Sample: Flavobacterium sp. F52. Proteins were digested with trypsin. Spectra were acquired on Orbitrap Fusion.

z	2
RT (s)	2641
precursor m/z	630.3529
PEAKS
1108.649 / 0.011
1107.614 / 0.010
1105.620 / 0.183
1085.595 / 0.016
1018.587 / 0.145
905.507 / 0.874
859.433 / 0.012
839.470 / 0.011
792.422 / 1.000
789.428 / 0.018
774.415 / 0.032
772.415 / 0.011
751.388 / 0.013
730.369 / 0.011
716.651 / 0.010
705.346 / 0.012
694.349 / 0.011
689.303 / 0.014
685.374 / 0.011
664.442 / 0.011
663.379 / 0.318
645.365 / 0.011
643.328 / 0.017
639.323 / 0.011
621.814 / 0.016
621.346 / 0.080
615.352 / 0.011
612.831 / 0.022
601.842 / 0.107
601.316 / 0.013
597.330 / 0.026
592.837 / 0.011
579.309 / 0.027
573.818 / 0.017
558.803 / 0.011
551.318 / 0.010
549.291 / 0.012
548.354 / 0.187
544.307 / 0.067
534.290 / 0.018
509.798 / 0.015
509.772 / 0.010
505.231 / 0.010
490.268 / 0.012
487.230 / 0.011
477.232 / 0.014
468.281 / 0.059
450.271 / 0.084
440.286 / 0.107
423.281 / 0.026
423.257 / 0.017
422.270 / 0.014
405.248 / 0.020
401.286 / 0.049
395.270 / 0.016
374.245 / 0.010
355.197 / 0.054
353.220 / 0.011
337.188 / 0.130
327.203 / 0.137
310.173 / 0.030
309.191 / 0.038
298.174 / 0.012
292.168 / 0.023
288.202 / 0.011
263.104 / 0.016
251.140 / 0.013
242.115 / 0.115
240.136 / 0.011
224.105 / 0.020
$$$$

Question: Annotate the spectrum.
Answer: b3-H2O 224.11 | b3 242.12 | DF internal 263.10 | y2 288.20 | PSL internal 298.17 | a4 327.20 | b4-H2O 337.19 | b4 355.20 | FIL internal 374.25 | y3 401.29 | a5 440.29 | b5-H2O 450.27 | b5 468.28 | LEDF internal 505.23 | y8 2+ 509.80 | y9-H2O 2+ 544.31 | y4 548.35 | b6-H2O 579.31 | y10-H2O 2+ 592.84 | b6 597.33 | y10 2+ 601.84 | precursor-H2O 2+ 621.35 | y5-H2O 645.37 | y5 663.38 | y6-H2O 774.42 | y6 792.42 | y7 905.51 | y8 1018.59 | b10 1085.60 | y9 1105.62

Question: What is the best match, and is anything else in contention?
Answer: GPSLLEDFILR
Confidence in the match: 99%

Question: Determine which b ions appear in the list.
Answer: b3, b4, b5, b6 and b10.

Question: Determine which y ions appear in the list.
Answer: y2, y3, y4, y5, y6, y7, y8, y9 and y10.